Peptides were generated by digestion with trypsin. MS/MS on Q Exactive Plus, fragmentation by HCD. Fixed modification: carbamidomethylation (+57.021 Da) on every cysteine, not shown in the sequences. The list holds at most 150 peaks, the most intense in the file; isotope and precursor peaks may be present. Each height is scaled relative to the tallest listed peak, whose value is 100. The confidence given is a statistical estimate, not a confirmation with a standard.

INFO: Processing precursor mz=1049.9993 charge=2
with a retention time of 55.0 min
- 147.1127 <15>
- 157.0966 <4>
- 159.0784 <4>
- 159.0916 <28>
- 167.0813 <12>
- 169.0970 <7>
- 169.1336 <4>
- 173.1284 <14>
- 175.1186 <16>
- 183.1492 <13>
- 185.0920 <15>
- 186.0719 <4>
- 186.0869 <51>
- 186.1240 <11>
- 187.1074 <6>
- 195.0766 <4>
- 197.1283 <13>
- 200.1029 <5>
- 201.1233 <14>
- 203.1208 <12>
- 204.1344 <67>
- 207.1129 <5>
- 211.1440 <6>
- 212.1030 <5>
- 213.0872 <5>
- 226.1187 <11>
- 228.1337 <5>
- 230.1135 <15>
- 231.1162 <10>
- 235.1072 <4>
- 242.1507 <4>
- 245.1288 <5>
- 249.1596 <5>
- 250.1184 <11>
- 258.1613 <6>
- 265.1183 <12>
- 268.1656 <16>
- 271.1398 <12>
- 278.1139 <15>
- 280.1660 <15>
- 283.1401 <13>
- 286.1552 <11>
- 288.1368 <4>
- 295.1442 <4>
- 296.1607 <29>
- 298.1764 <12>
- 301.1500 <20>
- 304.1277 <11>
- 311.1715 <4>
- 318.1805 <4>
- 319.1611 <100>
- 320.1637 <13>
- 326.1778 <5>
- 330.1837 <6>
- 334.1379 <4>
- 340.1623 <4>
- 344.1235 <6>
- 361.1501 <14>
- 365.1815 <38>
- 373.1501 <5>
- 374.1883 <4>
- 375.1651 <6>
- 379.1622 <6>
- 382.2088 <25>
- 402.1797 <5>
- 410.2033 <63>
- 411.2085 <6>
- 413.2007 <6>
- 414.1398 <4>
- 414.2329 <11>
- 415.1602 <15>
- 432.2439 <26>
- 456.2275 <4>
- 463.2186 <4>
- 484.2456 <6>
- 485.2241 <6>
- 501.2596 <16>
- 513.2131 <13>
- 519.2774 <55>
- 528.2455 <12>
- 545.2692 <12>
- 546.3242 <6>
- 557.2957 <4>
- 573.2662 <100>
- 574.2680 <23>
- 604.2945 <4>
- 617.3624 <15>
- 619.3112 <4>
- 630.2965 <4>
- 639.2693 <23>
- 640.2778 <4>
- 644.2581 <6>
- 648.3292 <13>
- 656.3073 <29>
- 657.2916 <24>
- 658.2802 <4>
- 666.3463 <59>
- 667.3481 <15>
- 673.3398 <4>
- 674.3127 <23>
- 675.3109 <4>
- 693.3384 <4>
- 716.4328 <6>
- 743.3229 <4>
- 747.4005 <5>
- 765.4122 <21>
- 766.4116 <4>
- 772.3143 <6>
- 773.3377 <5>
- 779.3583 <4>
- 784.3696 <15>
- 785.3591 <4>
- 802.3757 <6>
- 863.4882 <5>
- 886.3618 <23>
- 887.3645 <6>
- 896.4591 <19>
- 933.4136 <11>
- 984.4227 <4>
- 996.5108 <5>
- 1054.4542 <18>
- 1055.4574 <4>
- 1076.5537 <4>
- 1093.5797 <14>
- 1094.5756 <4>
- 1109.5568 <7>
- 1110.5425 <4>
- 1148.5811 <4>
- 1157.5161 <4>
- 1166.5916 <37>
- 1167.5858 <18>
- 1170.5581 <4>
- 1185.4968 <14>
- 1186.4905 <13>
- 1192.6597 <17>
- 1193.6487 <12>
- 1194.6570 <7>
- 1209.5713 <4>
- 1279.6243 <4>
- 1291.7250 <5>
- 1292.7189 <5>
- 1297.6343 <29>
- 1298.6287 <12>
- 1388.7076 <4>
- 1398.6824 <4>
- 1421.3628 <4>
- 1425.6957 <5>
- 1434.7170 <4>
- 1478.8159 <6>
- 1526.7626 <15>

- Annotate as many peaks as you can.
  y1	147.1127
y2	204.1344
y3	319.1611
y4	432.2439
y5	519.2774
y6	666.3463
y7	765.4122
y8	896.4591
y11	1109.5568
y12	1166.5916
y13	1297.6343
y14	1425.6957
b3	296.1607
b4	410.2033
b5	573.2662
b6	674.3127
b7	802.3757
b8	933.4136
y2-H2O	186.1240
y2-NH3	187.1074
y3-H2O	301.1500
y4-H2O	414.2329
y5-H2O	501.2596
y6-H2O	648.3292
y7-H2O	747.4005
y12-H2O	1148.5811
y13-H2O	1279.6243
b2-H2O	207.1129
b6-H2O	656.3073
b6-NH3	657.2916
b7-H2O	784.3696
b7-NH3	785.3591
a2	197.1283
a3	268.1656
a4	382.2088
a5	545.2692
internal GV	157.0966
internal SL-CO	173.1284
internal AN	186.0869
internal SL	201.1233
internal VM-CO	203.1208
internal TQ-H2O	212.1030
internal TQ	230.1135
internal VM	231.1162
internal FS	235.1072
internal NY-CO	250.1184
internal YT	265.1183
internal GGGV	271.1398
internal NY	278.1139
internal GVM	288.1368
internal VMV	330.1837
internal NYT-H2O	361.1501
internal NYT	379.1622
internal FSLD	463.2186
y3 isotope	320.1637
b4 isotope	411.2085
b5 isotope	574.2680
y6 isotope	667.3481
b6 isotope	675.3109
y7 isotope	766.4116
y12 isotope	1167.5858
y13 isotope	1298.6287

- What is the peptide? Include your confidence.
  (-17.03)-QLANYTQMGGGVMVFSLDGK
ID confidence: 0.99

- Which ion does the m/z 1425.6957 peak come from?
  You are looking at y14 at m/z 1425.6957, which corresponds to the last 14 residues (QMGGGVMVFSLDGK), charge 1+.